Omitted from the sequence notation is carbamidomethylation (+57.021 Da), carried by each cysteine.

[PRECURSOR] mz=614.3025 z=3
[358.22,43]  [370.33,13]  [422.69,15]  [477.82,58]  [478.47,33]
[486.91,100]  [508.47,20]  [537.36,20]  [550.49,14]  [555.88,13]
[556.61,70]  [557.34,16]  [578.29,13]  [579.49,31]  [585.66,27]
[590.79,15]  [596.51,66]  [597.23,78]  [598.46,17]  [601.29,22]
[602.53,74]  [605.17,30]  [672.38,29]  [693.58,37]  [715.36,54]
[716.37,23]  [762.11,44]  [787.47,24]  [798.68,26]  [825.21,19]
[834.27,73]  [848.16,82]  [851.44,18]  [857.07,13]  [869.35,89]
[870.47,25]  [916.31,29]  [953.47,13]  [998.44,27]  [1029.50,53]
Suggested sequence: SSGSHANLDEKHNAFVK
How sure: 0.99
Lower-ranked matches: none
Theoretical neutral mass: 1839.8864 Da
Precursor error: -0.4 ppm
Intensity explained: 55%
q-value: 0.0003
Measured neutral mass: 1839.886 Da
Order taken from the database: A6-N7, L8-D9, N13-F15
Fragment annotation:
  358.22 y6++
  486.91 y8++
  508.47 y13+++
  537.36 y14+++
  556.61 y15+++
  578.29 y5
  585.66 y16+++
  601.29 y10++
  693.58 y12++
  715.36 y6
  716.37 y6 M+1
  762.11 y13++
  798.68 b15++
  834.27 y15++
  848.16 b16++
  851.44 b9-H2O
  869.35 b9
  870.47 b9 M+1
  998.44 b10

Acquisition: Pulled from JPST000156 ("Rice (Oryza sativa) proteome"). Origin (species): Oryza sativa. Digestion of the proteins employed trypsin. Measurements were performed with LTQ Orbitrap as the instrument. Fragment tolerance: 0.5 m/z.